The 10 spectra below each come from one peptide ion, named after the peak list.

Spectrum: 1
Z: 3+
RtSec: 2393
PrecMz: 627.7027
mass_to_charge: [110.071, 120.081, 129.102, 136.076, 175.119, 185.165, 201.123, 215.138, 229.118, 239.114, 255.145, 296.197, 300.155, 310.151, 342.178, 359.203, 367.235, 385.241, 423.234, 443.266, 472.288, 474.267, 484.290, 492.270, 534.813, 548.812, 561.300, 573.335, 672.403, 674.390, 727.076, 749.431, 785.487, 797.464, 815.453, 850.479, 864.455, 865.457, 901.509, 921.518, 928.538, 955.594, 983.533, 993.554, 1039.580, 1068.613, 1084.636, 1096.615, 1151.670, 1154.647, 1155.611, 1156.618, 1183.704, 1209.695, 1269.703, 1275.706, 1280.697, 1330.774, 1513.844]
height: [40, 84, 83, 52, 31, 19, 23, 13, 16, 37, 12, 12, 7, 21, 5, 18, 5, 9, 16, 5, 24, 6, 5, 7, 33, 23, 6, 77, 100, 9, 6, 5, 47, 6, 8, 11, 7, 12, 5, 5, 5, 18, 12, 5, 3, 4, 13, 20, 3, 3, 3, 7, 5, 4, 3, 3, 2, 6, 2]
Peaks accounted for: {"imm(H)": 110.071, "imm(F)": 120.081, "y1": 175.119, "int(VT)": 201.123, "int(TL)": 215.138, "int(VE)": 229.118, "b2": 239.114, "y2-NH3": 255.145, "int(EGL)": 300.155, "b3": 310.151, "y3-NH3": 342.178, "y3": 359.203, "b4": 423.234, "y4": 472.288, "b9++": 492.270, "b10++": 548.812, "y5": 573.335, "y6": 672.403, "y7": 785.487, "b7": 797.464, "y9": 955.594, "b9": 983.533, "a10": 1068.613, "y10": 1084.636, "b10": 1096.615, "y11": 1183.704, "b11": 1209.695, "y12": 1330.774}
Sequence: THAIKFVEGLIVTLSPR
Confidence: 99%

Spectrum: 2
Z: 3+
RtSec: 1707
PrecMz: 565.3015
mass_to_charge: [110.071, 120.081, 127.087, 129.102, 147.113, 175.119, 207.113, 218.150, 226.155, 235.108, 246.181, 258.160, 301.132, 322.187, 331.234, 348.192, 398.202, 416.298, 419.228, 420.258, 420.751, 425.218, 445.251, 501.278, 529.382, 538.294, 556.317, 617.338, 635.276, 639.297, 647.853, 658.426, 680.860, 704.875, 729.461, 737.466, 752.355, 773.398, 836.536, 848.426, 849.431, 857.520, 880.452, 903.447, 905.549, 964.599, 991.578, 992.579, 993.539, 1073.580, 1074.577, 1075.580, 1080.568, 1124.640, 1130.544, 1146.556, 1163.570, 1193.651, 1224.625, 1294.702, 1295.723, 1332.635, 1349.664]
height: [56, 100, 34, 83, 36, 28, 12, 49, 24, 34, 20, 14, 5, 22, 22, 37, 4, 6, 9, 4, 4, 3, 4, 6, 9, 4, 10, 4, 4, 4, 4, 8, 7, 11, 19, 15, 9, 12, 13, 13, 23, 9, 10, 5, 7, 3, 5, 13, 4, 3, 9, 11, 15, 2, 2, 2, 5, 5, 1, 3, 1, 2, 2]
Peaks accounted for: {"y1-H2O": 129.102, "y1": 147.113, "y2": 246.181, "a2": 258.160, "y11++": 647.853, "y12++": 704.875, "y6": 752.355, "y7": 880.452, "y8": 993.539, "y9": 1080.568, "y10": 1193.651, "y11": 1294.702}
Sequence: VWNTLSIKNNYDVK
Confidence: 90%

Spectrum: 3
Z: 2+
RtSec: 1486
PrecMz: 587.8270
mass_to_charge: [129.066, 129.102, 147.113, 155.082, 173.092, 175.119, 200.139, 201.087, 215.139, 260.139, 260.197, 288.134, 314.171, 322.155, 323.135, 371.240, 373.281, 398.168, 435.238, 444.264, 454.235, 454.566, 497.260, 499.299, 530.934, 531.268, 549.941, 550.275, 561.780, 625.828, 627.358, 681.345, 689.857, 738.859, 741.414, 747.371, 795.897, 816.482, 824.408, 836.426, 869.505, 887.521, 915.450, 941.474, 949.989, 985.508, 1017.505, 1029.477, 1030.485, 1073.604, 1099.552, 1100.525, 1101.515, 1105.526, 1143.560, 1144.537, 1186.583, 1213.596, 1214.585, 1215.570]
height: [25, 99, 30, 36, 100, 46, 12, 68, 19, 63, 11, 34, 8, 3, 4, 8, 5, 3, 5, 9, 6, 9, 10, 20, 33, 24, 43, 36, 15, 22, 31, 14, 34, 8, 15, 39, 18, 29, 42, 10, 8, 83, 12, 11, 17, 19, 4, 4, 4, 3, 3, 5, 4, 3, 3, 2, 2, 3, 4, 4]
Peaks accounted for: {"y1-H2O": 129.102, "y1": 147.113, "a2": 260.139, "y2": 260.197, "b2": 288.134, "y3": 373.281, "y8++": 444.264, "y7": 816.482, "y8-H2O": 869.505, "y8": 887.521, "b8": 915.450, "y9": 1073.604}
Sequence: TWAGKEELLK
Confidence: 99%

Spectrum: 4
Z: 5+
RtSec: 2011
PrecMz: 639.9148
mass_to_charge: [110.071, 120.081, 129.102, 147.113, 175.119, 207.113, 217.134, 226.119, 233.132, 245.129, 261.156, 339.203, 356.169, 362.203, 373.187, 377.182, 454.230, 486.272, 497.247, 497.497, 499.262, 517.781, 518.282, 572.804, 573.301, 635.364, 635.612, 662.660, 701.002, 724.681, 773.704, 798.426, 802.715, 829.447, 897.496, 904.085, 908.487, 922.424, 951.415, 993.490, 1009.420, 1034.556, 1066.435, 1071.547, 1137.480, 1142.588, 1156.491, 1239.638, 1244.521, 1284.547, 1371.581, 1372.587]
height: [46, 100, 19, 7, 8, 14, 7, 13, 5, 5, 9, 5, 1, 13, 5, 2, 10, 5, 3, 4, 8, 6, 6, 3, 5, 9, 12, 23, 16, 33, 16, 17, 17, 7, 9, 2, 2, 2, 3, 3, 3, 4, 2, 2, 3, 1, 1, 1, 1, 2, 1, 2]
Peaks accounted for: {"imm(H)": 110.071, "imm(F)": 120.081, "y1": 175.119, "b5": 573.301, "y7": 908.487, "b16++": 922.424, "y8": 1071.547, "y9": 1142.588, "y10": 1239.638}
Sequence: STDRLPSAHTC(+57.02)FNQLDLPAYESFEKLR
Confidence: 90%

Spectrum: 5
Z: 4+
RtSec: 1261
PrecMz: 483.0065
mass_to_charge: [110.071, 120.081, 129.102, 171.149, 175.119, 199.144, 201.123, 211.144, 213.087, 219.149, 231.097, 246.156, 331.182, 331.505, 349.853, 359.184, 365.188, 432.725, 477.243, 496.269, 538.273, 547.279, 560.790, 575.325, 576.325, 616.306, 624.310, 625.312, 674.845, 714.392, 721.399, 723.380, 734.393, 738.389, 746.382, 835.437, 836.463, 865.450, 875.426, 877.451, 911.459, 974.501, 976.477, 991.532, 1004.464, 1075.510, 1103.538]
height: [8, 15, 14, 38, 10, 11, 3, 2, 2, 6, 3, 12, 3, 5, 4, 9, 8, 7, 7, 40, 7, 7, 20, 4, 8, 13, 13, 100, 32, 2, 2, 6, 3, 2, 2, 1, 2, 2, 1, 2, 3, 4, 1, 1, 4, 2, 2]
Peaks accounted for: {"imm(H)": 110.071, "imm(F)": 120.081, "y1": 175.119, "b8+++": 331.505, "b9+++": 365.188, "b7++": 432.725, "y4": 477.243, "b9-H2O++": 538.273, "b9++": 547.279, "y5": 624.310, "y6": 723.380, "y7": 836.463}
Sequence: RLRDEGHQTLVFSQSR
Confidence: 90%

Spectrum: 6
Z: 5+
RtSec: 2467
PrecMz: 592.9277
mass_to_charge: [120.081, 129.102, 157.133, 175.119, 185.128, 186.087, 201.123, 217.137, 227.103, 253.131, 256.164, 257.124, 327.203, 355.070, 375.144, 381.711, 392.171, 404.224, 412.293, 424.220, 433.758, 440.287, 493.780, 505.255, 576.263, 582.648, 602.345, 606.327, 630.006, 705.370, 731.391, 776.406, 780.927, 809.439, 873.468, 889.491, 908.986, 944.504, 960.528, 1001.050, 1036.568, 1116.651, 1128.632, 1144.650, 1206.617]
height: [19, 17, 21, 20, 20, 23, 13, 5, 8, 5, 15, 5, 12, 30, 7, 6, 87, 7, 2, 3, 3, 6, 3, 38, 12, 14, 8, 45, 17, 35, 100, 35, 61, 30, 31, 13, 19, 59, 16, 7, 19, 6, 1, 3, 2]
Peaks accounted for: {"b2-NH3++": 120.081, "int(AI-CO)": 157.133, "y1": 175.119, "int(AI)": 185.128, "int(GQ)": 186.087, "int(LS)": 201.123, "y4++": 253.131, "int(AAI)": 256.164, "int(GQA)": 257.124, "int(AAIA)": 327.203, "y3-NH3": 375.144, "y3": 392.171, "b8++": 433.758, "y4": 505.255, "b18+++": 582.648, "b11++": 602.345, "b19+++": 606.327, "b20+++": 630.006, "y6": 705.370, "b15++": 731.391, "y7": 776.406, "b16++": 780.927, "b17++": 809.439, "b18++": 873.468, "y8": 889.491, "b19++": 908.986, "b20++": 944.504, "y9": 960.528, "b21++": 1001.050, "b22++": 1036.568, "b10": 1116.651, "b24++": 1128.632, "y11": 1144.650}
Sequence: VRPGETLLIHSGSGGVGQAAIAIALSLGC(+57.02)R
Confidence: 98%

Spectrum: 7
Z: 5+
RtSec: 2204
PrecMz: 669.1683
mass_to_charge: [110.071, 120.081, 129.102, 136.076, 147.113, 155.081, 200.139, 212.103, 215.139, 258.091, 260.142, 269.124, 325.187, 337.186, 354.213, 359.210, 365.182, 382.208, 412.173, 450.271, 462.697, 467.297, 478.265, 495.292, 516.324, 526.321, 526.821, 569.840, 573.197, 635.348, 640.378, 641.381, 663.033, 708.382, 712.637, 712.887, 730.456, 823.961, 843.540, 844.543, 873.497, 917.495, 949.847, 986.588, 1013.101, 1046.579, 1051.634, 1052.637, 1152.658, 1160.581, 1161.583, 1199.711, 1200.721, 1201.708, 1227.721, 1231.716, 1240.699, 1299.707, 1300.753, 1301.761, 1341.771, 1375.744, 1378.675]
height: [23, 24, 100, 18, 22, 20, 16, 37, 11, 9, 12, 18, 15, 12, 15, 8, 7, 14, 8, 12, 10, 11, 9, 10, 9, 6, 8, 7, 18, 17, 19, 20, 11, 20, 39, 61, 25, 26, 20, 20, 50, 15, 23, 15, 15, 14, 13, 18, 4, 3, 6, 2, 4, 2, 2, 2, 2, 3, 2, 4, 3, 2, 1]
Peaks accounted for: {"imm(H)": 110.071, "y1-H2O": 129.102, "y1": 147.113, "int(GPN)": 269.124, "int(PNL)": 325.187, "a4": 354.213, "b4-NH3": 365.182, "b4": 382.208, "a5": 467.297, "b5-NH3": 478.265, "b5": 495.292, "int(PC(+57.02)EAD)": 573.197, "y7": 873.497, "y23+++": 917.495, "y24+++": 949.847, "y8": 986.588, "y17++": 1013.101, "y10": 1227.721, "y11": 1341.771, "y23++": 1375.744}
Sequence: LGPNLPC(+57.02)EADIHTLILDKNQIIKLENLEK
Confidence: 90%

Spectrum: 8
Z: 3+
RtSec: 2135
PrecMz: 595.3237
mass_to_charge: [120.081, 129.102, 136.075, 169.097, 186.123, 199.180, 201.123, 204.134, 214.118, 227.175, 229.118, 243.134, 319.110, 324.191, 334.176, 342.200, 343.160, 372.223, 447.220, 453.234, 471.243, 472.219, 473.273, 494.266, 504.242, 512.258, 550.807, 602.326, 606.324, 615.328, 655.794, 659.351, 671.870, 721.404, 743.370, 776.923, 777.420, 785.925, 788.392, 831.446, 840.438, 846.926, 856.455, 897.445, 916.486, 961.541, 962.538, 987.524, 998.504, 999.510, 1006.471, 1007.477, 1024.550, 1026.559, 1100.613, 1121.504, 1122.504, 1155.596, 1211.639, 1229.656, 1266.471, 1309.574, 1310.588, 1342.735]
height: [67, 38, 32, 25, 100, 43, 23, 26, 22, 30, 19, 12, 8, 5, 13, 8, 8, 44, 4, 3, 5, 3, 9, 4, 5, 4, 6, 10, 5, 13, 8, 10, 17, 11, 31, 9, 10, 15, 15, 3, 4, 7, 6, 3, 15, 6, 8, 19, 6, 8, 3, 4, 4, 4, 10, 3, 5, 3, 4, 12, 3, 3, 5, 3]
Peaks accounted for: {"y1-H2O": 129.102, "int(PA)": 169.097, "a2": 186.123, "int(VE-CO)": 201.123, "y2": 204.134, "b2": 214.118, "int(VE)": 229.118, "int(IE)": 243.134, "int(EVI-H2O)": 324.191, "int(EVI)": 342.200, "b3": 343.160, "y4": 372.223, "int(EVIE)": 471.243, "y5": 473.273, "y9++": 494.266, "y10++": 550.807, "y11-H2O++": 606.324, "y11++": 615.328, "y6": 659.351, "y12++": 671.870, "y13++": 721.404, "y14-H2O++": 776.923, "y14-NH3++": 777.420, "y14++": 785.925, "y7": 788.392, "y8": 916.486, "y9": 987.524, "y10": 1100.613, "y11-H2O": 1211.639, "y11": 1229.656, "y12": 1342.735}
Sequence: NVEVIELAKEWTPAGK
Confidence: 99%

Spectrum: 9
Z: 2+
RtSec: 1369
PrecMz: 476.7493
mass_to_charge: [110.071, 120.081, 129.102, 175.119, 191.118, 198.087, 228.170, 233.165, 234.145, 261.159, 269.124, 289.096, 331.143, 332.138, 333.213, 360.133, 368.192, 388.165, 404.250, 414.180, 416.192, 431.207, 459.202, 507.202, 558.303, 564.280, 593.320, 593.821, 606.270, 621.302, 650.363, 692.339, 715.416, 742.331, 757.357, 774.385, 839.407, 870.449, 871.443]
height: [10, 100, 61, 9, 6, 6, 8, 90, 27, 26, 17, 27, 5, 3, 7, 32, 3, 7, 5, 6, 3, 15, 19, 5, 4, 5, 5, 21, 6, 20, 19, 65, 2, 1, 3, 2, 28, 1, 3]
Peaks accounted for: {"imm(F)": 120.081, "int(VK)": 228.170, "a2": 233.165, "y2": 234.145, "b2": 261.159, "int(AGC(+57.02))": 289.096, "int(C(+57.02)AV)": 331.143, "y3": 333.213, "int(AGC(+57.02)A)": 360.133, "int(GC(+57.02)AV)": 388.165, "y4": 404.250, "y5": 564.280, "y6": 621.302, "y7": 692.339, "y8": 839.407}
Sequence: LFAGC(+57.02)AVKS
Confidence: 99%

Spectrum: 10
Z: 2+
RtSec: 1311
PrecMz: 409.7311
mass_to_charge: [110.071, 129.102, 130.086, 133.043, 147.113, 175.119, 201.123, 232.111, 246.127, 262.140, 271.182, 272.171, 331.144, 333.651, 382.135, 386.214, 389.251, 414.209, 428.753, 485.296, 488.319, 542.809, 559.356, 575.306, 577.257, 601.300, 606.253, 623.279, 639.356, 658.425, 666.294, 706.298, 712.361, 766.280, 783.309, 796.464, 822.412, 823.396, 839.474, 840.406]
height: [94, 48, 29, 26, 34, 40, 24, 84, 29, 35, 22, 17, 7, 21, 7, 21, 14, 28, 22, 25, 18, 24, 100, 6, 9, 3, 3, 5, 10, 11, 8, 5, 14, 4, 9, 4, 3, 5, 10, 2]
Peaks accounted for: {"a1": 133.043, "y1": 175.119, "a2": 232.111, "b3": 331.144, "y3": 389.251, "y4": 488.319, "y5": 559.356, "y6": 658.425}
Sequence: C(+57.02)VAVLTR
Confidence: 99%

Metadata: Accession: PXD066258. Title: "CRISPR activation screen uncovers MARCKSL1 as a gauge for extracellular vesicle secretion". The sample material stems from Homo sapiens. TurboID streptavidin pull-down gel bands; reduction, alkylation, in-gel trypsin digestion. The proteins underwent trypsin digestion. The method of fragmentation was HCD.